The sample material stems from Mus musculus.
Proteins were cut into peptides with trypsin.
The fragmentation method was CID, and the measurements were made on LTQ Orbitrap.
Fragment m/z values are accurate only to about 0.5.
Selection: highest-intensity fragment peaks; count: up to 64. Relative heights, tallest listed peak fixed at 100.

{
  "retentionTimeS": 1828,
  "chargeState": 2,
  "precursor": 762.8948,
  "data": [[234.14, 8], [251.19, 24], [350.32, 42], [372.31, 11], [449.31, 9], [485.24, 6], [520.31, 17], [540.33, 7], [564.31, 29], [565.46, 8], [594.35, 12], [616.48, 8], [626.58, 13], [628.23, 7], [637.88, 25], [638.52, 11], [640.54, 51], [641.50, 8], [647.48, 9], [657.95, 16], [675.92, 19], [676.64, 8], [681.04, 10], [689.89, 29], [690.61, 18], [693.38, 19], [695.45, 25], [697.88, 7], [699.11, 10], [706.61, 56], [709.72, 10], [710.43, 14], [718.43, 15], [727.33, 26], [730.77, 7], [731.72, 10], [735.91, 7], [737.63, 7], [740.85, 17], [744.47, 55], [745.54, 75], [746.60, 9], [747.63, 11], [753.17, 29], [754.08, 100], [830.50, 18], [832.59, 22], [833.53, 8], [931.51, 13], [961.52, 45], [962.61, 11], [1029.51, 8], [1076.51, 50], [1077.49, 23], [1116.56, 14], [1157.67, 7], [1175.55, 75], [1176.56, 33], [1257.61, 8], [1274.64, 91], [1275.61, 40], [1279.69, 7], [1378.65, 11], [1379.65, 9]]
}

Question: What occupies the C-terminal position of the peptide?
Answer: Lysine, written K.

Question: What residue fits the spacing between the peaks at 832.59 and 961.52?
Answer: Gap: 128.93 | Match: glutamate (E) | Residue mass: 129.04

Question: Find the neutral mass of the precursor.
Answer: From (m/z − 1.00728) × 2 we get 1523.775 Da.

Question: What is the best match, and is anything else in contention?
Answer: IHVVDEHTGQYVK
Assignment confidence: 0.99
Also possible: none close

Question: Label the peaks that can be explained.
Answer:
* 234.14 = b2-NH3
* 251.19 = b2
* 350.32 = b3
* 449.31 = b4
* 520.31 = y4-NH3
* 564.31 = b5
* 565.46 = b5 isotope
* 594.35 = y5
* 637.88 = y11++
* 640.54 = b11++
* 689.89 = b12++
* 693.38 = b6
* 695.45 = y6
* 706.61 = y12++
* 754.08 = precursor-H2O++
* 830.50 = b7
* 832.59 = y7
* 833.53 = y7 isotope
* 931.51 = b8
* 961.52 = y8
* 962.61 = y8 isotope
* 1076.51 = y9
* 1077.49 = y9 isotope
* 1116.56 = b10
* 1157.67 = y10-H2O
* 1175.55 = y10
* 1176.56 = y10 isotope
* 1257.61 = y11-NH3
* 1274.64 = y11
* 1275.61 = y11 isotope
* 1279.69 = b11
* 1378.65 = b12
* 1379.65 = b12 isotope

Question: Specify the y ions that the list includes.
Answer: y5, y6, y7, y8, y9, y10, y11 and y12.